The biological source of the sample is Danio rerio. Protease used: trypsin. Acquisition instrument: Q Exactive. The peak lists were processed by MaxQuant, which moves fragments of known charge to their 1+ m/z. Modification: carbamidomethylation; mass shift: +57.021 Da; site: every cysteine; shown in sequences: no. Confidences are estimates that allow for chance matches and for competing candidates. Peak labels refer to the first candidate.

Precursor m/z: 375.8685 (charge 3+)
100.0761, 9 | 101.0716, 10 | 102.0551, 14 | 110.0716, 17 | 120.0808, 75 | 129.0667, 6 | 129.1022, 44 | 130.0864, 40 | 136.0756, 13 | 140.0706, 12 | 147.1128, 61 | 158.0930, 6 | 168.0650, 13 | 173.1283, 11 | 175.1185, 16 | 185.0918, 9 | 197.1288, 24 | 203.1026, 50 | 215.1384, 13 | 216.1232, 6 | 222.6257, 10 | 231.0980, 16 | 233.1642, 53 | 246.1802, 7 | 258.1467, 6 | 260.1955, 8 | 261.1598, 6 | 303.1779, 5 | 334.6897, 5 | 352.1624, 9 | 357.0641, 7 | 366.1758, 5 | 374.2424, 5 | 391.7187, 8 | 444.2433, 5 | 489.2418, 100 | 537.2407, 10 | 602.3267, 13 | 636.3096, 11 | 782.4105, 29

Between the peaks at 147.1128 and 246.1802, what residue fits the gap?
gap=99.0674; residue=valine (V); residue mass=99.0684

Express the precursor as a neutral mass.
M = (m/z − 1.00728) × 3 = 1124.584 Da.

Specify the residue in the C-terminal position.
K (lysine).

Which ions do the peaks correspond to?
  147.11 y1
  203.10 a2
  129.10 y1-H2O
  130.09 y1-NH3
  782.41 y8
  110.07 H immonium
  231.10 b2
  102.06 E immonium
  391.72 y8++
  246.18 y2
  334.69 y6++
  366.18 internal DHI

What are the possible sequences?
TEIGGGDHIVK (near certain)

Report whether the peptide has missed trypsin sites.
None were missed.

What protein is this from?
Si:ch211-198a12.6 (si:ch211-198a12.6, B8A688), residues 103 to 113.

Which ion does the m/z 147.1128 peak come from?
The annotation at m/z 147.1128 is y1, which stands for the last residue (K), charge 1+.